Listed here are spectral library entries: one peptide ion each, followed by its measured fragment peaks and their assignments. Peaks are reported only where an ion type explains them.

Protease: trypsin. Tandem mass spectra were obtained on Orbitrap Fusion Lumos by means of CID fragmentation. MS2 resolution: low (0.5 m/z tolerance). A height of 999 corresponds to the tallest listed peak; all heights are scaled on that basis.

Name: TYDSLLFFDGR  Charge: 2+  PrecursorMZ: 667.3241
232.07|105 y2
347.04|140 y3
439.01|77 a4
494.06|441 y4
562.02|282 b5-H2O
580.10|204 b5
641.09|999 y5
658.17|566 precursor-H2O^2
693.12|279 b6
736.14|187 y6-H2O
754.02|680 y6
755.05|88 y6 isotope
867.15|82 y7
954.17|154 y8
969.24|90 b8-H2O
1069.42|438 y9
Estimated confidence: 99%

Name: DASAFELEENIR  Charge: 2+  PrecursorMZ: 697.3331
274.04|67 b3
288.16|112 y2
326.99|247 b4-H2O
345.00|54 b4
402.23|424 y3
474.03|101 b5-H2O
492.08|350 b5
513.07|83 y4-H2O
525.08|55 y8^2
531.13|798 y4
532.26|65 y4 isotope
603.02|134 b6-H2O
604.12|330 y10^2
621.08|380 b6
639.64|97 y11^2
660.08|995 y5
688.29|456 precursor-H2O^2
734.15|464 b7
735.22|61 b7 isotope
773.22|691 y6
845.23|165 b8-H2O
863.20|502 b8
864.35|84 b8 isotope
902.25|999 y7
974.26|93 b9-H2O
992.27|230 b9
1049.37|885 y8
1050.38|121 y8 isotope
1106.30|133 b10
1120.46|268 y9
1207.47|57 y10
1219.35|350 b11
Estimated confidence: 99%

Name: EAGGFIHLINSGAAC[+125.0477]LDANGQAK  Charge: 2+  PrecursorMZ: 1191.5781
588.19|182 y6
797.26|268 a8
816.41|159 y8
825.29|154 b8
938.26|237 b9
1091.33|999 y21^2
1330.37|219 y13
1427.55|171 y14-NH3
1444.61|473 y14
1557.61|343 y15
1670.90|295 y16
1794.56|286 b17
1807.66|231 y17
Estimated confidence: 99%